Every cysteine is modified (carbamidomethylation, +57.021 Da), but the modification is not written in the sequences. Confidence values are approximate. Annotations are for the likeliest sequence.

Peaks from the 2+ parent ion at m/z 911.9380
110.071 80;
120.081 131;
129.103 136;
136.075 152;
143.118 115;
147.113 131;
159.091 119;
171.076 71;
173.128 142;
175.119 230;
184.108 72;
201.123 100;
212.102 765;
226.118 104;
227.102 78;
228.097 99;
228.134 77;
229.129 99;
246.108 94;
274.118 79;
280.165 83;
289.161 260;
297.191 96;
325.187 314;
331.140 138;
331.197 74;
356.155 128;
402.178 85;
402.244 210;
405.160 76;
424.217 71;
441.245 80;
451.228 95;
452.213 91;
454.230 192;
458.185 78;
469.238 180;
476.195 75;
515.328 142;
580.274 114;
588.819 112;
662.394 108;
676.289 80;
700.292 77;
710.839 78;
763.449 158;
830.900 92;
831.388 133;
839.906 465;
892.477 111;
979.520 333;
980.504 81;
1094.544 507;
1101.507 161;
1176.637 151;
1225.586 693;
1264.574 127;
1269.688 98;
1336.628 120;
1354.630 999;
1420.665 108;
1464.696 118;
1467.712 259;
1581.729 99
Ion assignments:
y1 +R 175.119
y2 +N 289.161
y3 +I 402.244
y4 +L 515.328
y5 +F 662.394
y6 +T 763.449
y7 +E 892.477
y8 +S 979.520
y9 +D 1094.544
y10 +M 1225.586
y11 +E 1354.630
y12 +I 1467.712
y14 2+ +PN 839.906
b4 356.155
b5 +I 469.238
y11-H2O 1336.628
y14-H2O 2+ 830.900
y14-NH3 2+ 831.388
b5-H2O 451.228
b5-NH3 452.213
b6-H2O 580.274
a5 441.245
int. PN-CO 184.108
int. PN 212.102
int. NI 228.134
int. PNI 325.187
int. PNIE 454.230
int. PNIEMD 700.292
F immonium 120.081
Top hit: GSPNIEMDSETFLINR, 0.99
Modified residues: none
Bonds covered: 13 of 15
Order not fixed by the main ion series: G1-S2, P3-N4

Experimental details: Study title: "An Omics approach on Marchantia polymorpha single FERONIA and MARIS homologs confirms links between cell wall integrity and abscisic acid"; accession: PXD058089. Taxon: Marchantia polymorpha. The sample: run type: fraction series; material: thallus with rhizoids; pooled conditions: Tak-1, Tak-2, Mpfer-1, Mpmri-1; extract: strong cation exchange fractionation; fraction: SCX fraction 7. Digestion of the proteins employed trypsin. Note that the data were acquired on Q Exactive Plus with HCD fragmentation.